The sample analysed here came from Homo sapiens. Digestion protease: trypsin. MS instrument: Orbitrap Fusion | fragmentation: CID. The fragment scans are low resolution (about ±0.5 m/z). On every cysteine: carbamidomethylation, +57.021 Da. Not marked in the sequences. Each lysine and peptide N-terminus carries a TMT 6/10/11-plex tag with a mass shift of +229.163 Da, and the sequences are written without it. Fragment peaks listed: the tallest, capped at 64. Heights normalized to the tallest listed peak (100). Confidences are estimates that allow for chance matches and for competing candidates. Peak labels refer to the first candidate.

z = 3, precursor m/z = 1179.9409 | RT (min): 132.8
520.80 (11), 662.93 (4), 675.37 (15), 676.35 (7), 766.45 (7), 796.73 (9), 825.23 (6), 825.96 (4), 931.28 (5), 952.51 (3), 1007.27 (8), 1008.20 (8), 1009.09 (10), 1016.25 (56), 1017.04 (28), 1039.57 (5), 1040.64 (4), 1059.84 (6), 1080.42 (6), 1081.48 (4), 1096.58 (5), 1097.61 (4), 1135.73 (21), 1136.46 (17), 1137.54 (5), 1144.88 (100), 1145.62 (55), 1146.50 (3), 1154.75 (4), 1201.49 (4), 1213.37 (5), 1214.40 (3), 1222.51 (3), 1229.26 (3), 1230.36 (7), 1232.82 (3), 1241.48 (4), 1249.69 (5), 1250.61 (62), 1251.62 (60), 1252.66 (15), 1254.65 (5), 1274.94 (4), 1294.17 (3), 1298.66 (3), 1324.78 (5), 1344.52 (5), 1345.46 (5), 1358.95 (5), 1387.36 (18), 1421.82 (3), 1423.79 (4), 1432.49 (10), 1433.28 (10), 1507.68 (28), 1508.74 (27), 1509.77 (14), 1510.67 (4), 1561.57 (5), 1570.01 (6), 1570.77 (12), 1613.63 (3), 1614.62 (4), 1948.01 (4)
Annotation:
- y8, 1039.57
- y8++, 520.80
- y9 +G, 1096.58
- y11 +PM, 1324.78
- y11++, 662.93
- y14++ +PP(ox)G, 796.73
- y19++, 1016.25
- y22++ +P(ox)GS, 1144.88
- y31++, 1570.01
- b6, 766.45
- b8 +GE, 952.51
- b9 +Q, 1080.42
- b11 +GL, 1250.61
- b14 +P(ox)GS, 1507.68
- b26++, 1298.66
- y22-H2O++, 1135.73
- y19-H2O++ or y19-NH3++, 1007.27
- y8 13C, 1040.64
- b9 13C, 1081.48
- b11 13C, 1251.62
- b14 13C, 1508.74
First choice: GIP(ox)GPVGEQGLP(ox)GSP(ox)GPDGPP(ox)GPMGPP(ox)GLP(ox)GLK, 30%